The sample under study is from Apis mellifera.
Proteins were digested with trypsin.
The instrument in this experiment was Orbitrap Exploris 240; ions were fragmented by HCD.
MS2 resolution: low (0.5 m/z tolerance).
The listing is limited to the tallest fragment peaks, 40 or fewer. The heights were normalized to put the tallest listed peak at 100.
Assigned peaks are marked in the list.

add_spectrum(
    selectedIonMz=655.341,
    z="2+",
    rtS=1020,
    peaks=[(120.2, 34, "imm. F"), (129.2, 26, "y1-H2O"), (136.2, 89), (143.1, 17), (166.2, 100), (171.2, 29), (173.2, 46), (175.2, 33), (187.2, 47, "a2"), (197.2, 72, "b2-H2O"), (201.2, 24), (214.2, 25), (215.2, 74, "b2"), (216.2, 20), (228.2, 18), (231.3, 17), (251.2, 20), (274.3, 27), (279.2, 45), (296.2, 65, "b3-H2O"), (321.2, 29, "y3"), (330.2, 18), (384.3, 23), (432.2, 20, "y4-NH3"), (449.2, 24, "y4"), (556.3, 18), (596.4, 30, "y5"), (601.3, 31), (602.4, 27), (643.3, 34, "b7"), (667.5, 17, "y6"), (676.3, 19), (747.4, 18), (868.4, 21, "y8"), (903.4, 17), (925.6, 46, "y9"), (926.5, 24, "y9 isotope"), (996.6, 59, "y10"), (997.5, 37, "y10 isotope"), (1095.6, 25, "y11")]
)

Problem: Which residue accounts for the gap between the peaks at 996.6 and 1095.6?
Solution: Measured gap 99.0 versus residue mass 99.1: a match to valine (V).

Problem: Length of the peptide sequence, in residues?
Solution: Length: 13 residues.

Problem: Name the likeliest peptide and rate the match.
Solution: LTVAGSNAFQSSK, probability 99%

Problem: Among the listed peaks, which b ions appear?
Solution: b2 and b7.